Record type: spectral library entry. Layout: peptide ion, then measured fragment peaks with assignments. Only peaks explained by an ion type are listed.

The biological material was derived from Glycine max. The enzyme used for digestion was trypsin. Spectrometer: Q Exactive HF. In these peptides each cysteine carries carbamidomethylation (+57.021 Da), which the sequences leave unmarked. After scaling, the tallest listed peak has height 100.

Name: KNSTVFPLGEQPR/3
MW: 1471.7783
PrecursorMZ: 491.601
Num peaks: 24
102.055 3 imm(E)
120.081 100 imm(F)
158.093 3 y1-NH3
175.119 11 y1
183.149 19 int. PL-CO
211.144 4 int. PL
226.119 4 b2-NH3
243.147 5 b2
255.146 11 y2-NH3
272.172 9 y2
398.722 4 y7²⁺
400.229 8 y3
431.227 2 b4
502.297 3 a5
512.284 5 b5-H2O
513.263 3 b5-NH3
529.273 4 y4
530.294 18 b5
586.295 55 y5
649.364 3 a6
659.352 6 b6-H2O
677.361 20 b6
699.379 24 y6
796.431 23 y7
ID confidence: near certain

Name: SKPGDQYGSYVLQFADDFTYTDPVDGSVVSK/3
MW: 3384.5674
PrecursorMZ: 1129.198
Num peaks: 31
234.145 25 y2
237.123 4 int. TY-CO
242.150 17 int. LQ
249.123 3 int. FT
265.117 4 int. TY
270.109 5 int. PGD
302.098 6 int. ADD
312.155 12 int. DPV
333.213 12 y3
369.177 5 int. PVDG
398.168 6 int. PGDQ
432.281 11 y4
449.166 6 int. FADD
456.208 6 int. PVDGS
555.280 7 int. PVDGSV
561.234 5 int. PGDQY
576.336 42 y6
691.366 21 y7
869.470 4 y9-H2O
887.482 100 y9
1002.504 24 y10
1083.483 13 b10
1084.481 13 b10 isotope
1103.557 38 y11
1182.534 29 b11
1266.623 26 y12
1295.638 17 b12
1296.622 15 y24-H2O²⁺
1367.677 30 y13
1423.678 19 b13
1514.741 5 y14
ID confidence: near certain

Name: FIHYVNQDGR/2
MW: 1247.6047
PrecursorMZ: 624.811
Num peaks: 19
87.056 6 imm(N)
88.040 5 imm(D)
101.071 4 imm(Q)
110.072 100 imm(H)
120.081 26 imm(F)
136.075 29 imm(Y)
158.093 5 y1-NH3
175.119 19 y1
232.140 37 y2
233.165 19 a2
273.134 21 int. HY-CO
301.129 15 int. HY
380.209 13 b3-H2O
398.218 31 b3
494.734 39 y8²⁺
589.264 11 y5
688.332 34 y6
851.401 47 y7
988.457 24 y8
ID confidence: near certain

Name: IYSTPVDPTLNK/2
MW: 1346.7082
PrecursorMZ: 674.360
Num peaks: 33
129.102 21 y1-H2O
130.086 7 y1-NH3
136.075 100 imm(Y)
147.113 14 y1
169.133 8 int. PV-CO
181.097 3 int. TP-H2O
197.128 5 int. PV
199.108 4 int. TP
233.092 4 int. YS-H2O
249.159 86 a2
251.102 4 int. YS
261.155 14 y2
277.154 34 b2
294.180 4 int. PTL-H2O
312.154 18 int. PVD
312.191 3 int. PTL
346.175 14 b3-H2O
364.186 6 b3
374.240 6 y3
409.208 4 int. PVDP
426.235 5 int. PTLN
427.219 4 int. DPTL
447.219 5 b4-H2O
510.254 4 int. PVDPT
554.327 7 y5-H2O
555.313 6 y5-NH3
572.339 65 y5
623.339 4 int. PVDPTL
687.365 14 y6
786.436 5 y7
883.487 36 y8
984.538 6 y9
1071.565 18 y10
ID confidence: near certain

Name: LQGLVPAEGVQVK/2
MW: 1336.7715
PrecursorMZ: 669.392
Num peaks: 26
101.071 21 imm(Q)
102.056 14 imm(E)
129.102 56 y1-H2O
130.086 17 y1-NH3
147.112 30 y1
225.123 26 b2-NH3
242.150 56 b2
270.181 16 int. GLV
282.144 6 b3-NH3
285.156 5 int. GVQ
298.138 16 int. PAE
299.171 85 b3
355.160 15 int. PAEG
356.229 5 y3-H2O
357.213 6 y3-NH3
374.240 11 y3
384.262 28 a4
395.228 5 b4-NH3
398.241 6 int. QGLV
412.258 21 b4
454.227 16 int. PAEGV
530.328 21 y5
582.286 17 int. PAEGVQ
827.461 100 y8
926.520 15 y9
1096.642 23 y11
ID confidence: near certain